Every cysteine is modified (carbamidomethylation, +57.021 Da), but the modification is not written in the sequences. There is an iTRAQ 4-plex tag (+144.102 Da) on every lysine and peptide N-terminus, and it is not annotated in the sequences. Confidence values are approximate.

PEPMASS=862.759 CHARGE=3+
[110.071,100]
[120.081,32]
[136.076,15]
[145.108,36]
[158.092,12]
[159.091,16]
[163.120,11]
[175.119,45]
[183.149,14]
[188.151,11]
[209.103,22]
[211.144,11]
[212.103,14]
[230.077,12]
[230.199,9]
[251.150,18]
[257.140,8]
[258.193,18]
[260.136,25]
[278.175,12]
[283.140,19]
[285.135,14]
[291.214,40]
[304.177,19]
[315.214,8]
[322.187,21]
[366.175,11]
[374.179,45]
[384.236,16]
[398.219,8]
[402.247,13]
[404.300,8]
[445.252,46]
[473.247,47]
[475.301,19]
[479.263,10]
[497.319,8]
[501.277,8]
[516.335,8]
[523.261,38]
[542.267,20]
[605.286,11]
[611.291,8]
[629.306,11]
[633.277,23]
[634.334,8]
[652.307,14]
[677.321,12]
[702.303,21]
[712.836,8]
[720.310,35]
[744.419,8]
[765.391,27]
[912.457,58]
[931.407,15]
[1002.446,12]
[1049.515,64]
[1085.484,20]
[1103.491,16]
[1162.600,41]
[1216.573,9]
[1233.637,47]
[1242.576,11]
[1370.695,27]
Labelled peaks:
ion	m/z
immonium H	110.071
immonium F	120.081
intact tag	145.108
y1-NH3	158.092
y1	175.119
int(HA)	209.103
int(PGG)	212.103
int(IH)	251.150
int(HF-CO)	257.140
b1	260.136
int(PGGA)	283.140
int(HF)	285.135
y2-H2O	304.177
y2	322.187
b2	374.179
int(LHF)	398.219
a3	445.252
b3	473.247
y5	523.261
a4	605.286
b4	633.277
y6	652.307
b12^2+	677.321
b5-H2O	702.303
b13^2+	712.836
b5	720.310
y7	765.391
y8	912.457
b8	931.407
b9	1002.446
y9	1049.515
b10-H2O	1085.484
b10	1103.491
y10	1162.600
b11	1216.573
y11	1233.637
y12	1370.695
Proposed sequence: DNVCSPGGATIHALHFLESGGFR
Conf.: firm
Chemical formula: C110[13C]3H172N33[15N]O34S
Theoretical neutral mass: 2585.2567 Da
Share of listed intensity explained: 75%
Backbone bonds with an ion: 18 of 22
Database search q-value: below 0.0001
Neutral mass: 2585.255 Da

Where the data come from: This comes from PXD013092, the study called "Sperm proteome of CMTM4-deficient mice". Sampled organism(s): Mus musculus. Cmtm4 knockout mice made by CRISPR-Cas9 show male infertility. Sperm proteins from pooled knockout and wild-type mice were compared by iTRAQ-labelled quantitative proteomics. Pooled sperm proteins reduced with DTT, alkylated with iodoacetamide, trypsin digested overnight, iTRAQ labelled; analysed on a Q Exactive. Sample conditions: material: sperm; itraq mix: Cmtm4 knockout and wild type. Proteins were subjected to digestion with trypsin. MS used: Q Exactive.